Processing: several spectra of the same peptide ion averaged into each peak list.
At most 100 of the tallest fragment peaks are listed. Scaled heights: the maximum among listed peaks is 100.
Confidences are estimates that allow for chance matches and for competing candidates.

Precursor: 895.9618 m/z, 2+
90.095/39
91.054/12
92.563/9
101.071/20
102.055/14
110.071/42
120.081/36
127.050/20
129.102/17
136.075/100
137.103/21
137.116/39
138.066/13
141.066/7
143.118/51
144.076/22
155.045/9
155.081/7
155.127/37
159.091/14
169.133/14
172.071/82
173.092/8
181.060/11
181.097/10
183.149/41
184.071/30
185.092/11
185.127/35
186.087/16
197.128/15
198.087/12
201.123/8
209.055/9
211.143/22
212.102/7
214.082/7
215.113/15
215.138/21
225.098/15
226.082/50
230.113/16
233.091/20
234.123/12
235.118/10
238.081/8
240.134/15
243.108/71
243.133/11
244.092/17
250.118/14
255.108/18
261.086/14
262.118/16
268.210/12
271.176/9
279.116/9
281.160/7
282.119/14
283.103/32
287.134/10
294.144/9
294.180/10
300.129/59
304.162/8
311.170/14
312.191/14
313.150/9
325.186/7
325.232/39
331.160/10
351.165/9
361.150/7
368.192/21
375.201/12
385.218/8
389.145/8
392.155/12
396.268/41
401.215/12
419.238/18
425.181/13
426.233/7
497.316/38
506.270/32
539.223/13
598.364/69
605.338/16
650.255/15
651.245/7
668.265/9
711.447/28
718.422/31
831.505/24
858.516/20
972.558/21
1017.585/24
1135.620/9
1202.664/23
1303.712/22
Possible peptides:
1. NGAGIENYNFITTAGLK(+8.01) (high)
Molecular formula: C73[13C]6H123N19[15N]2O26
Calculated mass: 1789.9090 Da
Order not fixed by the main ion series: N1-G2, I5-N7
Identified fragments:
102.055 → imm. E
120.081 → imm. F
136.075 → imm. Y
137.116 → y1-H2O
144.076 → a2
155.045 → b2-NH3
155.127 → y1
172.071 → b2
186.087 → int. GAG
212.102 → int. TAG-H2O
215.113 → a3
225.098 → b3-H2O
226.082 → b3-NH3
230.113 → int. TAG
243.108 → b3
268.210 → y2
282.119 → b4-H2O
283.103 → b4-NH3
300.129 → b4
325.232 → y3
331.160 → int. TTAG
375.201 → int. NFI
392.155 → int. NYN
396.268 → y4
425.181 → int. YNF
497.316 → y5
539.223 → int. NYNF
598.364 → y6
711.447 → y7
858.516 → y8
972.558 → y9
1135.620 → y10

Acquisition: Species of origin: Escherichia coli. Fragmentation technique: HCD.